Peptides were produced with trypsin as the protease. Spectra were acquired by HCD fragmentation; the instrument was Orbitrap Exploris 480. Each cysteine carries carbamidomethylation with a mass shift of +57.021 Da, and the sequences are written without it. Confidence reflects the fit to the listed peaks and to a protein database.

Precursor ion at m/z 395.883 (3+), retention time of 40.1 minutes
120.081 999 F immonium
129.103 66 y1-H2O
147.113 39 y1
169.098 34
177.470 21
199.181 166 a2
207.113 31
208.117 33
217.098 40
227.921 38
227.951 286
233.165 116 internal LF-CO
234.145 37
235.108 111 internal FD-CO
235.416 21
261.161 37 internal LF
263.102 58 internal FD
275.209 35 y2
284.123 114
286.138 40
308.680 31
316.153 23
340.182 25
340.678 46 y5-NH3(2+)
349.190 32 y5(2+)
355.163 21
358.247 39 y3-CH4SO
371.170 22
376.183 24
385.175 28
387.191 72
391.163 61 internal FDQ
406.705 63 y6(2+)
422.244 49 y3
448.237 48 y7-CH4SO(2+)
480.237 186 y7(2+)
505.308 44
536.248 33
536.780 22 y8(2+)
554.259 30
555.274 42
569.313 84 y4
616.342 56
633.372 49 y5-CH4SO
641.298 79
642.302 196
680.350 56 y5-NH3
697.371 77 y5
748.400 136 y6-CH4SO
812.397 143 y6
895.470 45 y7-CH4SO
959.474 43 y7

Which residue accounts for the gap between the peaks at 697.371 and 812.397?
Here the gap is 115.026, a match for aspartate (D) with its residue mass of 115.027.

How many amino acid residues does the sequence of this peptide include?
A total of 9 residues.

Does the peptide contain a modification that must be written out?
Yes. Mods: oxidation on M7.

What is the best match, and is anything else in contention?
1. LLFDQFM(ox)KK [secure, 99%]